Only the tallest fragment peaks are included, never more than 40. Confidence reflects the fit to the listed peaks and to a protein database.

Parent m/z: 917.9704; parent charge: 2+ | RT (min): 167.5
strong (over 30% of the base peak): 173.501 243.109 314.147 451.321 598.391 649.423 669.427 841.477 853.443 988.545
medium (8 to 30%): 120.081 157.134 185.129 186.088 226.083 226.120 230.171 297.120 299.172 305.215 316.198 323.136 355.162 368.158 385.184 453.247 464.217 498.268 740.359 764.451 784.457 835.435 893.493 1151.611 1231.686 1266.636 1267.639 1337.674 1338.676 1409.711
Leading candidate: LANQAADYFGDAFK[TMTpro] - 99%
Formula: C78[13C]7H124N18[15N]2O25
Precursor error: +2.2 ppm
Bond coverage: 11 of 13
Species: Mus musculus
Observed mass: 1833.926 Da
Order not fixed by the main ion series: L1-A2, Q4-A5
Fragment assignments:
451.321  y1
841.477  y5
669.427  y3
243.109  int NQ
988.545  y6
598.391  y2
314.147  int ANQ
1151.611  y7
299.172  b3
1338.676  y9 13C
185.129  b2
1337.674  y9
1267.639  y8 13C
498.268  b5
784.457  y4
385.184  int ANQA
157.134  a2
1266.636  y8
305.215  cleaved tag
120.081  Imm-F
186.088  int AN

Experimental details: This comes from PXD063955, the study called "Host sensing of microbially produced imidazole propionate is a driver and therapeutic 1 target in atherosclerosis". The sample comes from Mus musculus. Peptides were generated by digestion with trypsin. Instrument and fragmentation method: Orbitrap Fusion, HCD.